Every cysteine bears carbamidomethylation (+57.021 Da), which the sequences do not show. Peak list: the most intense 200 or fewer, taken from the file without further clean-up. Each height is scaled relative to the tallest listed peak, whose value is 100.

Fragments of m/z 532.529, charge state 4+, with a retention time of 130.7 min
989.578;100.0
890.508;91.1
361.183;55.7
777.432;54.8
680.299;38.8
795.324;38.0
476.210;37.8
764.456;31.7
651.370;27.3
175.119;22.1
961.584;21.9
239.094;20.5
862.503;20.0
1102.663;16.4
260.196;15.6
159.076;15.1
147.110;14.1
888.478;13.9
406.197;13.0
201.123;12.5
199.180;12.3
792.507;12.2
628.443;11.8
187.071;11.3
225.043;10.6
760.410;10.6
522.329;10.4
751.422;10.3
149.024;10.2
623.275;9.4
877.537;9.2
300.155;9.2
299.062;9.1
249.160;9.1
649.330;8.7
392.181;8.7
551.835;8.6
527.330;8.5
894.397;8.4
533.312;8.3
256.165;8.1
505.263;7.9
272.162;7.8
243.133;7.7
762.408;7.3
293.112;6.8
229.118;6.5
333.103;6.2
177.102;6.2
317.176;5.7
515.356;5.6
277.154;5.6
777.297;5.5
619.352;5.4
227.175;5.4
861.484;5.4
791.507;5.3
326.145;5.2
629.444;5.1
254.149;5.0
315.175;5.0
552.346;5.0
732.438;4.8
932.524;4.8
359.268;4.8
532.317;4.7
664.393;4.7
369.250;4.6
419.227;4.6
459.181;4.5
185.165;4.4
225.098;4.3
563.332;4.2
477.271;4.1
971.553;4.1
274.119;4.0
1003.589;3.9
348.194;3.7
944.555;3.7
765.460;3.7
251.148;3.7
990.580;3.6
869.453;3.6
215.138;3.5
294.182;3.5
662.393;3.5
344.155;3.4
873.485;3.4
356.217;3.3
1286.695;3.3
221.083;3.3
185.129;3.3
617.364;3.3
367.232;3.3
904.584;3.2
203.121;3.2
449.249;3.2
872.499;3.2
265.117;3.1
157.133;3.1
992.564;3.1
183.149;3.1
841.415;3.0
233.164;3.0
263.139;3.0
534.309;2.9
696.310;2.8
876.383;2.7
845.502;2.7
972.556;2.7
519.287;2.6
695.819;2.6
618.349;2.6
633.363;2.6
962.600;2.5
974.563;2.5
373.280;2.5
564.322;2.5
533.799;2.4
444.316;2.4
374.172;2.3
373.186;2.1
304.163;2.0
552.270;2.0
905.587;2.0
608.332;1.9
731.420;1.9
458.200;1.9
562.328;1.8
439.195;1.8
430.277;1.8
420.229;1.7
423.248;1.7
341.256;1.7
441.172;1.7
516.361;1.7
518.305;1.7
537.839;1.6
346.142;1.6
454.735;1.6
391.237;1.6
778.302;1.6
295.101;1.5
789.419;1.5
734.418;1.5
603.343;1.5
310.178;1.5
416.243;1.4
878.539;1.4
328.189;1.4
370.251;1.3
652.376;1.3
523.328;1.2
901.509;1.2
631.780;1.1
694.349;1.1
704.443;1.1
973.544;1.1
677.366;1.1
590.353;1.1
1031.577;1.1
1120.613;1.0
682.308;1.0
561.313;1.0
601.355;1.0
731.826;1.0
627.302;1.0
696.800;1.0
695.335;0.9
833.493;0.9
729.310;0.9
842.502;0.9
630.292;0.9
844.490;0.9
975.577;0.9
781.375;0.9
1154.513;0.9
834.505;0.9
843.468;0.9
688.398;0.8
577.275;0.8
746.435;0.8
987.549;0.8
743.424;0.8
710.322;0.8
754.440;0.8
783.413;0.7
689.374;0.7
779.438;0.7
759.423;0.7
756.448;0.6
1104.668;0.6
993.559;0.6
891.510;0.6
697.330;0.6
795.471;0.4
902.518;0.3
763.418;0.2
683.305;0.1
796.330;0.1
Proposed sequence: KPLSHVDLVIMVDGFDGER
Confidence: 99%
PTMs: none; Molecular formula: C94H151N25O29S; Matched intensity: 47%; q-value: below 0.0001; From protein: serine--tRNA ligase (G4VIZ9); Protein positions: 167-185; Protein's organism: Schistosoma mansoni; Measured neutral mass: 2126.087 Da; Residues whose order the peaks leave open: K1-H5
Peaks accounted for: 989.578 b9, 890.508 b8, 361.183 y3, 777.432 b7, 680.299 y6, 795.324 y7, 476.210 y4, 175.119 y1, 961.584 a9, 1102.663 b10, 159.076 internal GE-CO, 201.123 internal LS, 187.071 internal GE, 623.275 y5, 649.330 internal PLSHVD, 551.835 b10^2, 894.397 y8, 229.118 internal DL, 459.181 y4-NH3, 225.098 internal SH, 563.332 b5, 990.580 b9 isotope, 662.393 b6, 344.155 y3-NH3, 873.485 b8-NH3, 872.499 b8-H2O, 876.383 y8-H2O, 304.163 y2, 458.200 y4-H2O, 439.195 internal SHVD, 346.142 internal MVD, 328.189 internal VDL, 891.510 b8 isotope, 796.330 y7 isotope

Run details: In terms of species, the sample is from Schistosoma mansoni. Sample details: material: male head; time: adult, 45 days after mouse infection; sex: male. Digestion was done with trypsin.